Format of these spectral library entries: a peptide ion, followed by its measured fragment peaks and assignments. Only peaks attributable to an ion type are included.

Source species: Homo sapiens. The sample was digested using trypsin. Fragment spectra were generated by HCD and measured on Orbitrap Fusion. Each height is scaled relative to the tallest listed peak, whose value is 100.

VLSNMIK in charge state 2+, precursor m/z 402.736
* 185.165	100.0 [a2]
* 333.122	99.4 [int(SNM)]
* 592.313	98.1 [y5]
* 705.400	50.5 [y6]
* 315.166	41.4 [int(LSN)]
* 260.197	41.0 [y2]
* 147.113	36.6 [y1]
* 129.102	31.9 [y1-18]
* 446.205	26.8 [int(LSNM)]
* 391.238	20.9 [y3]
* 213.159	14.4 [b2]
* 130.086	12.9 [y1-17]
* 505.281	10.3 [y4]
* 687.387	9.6 [y6-18]
* 297.156	9.5 [int(LSN-18)]
Confidence: 99%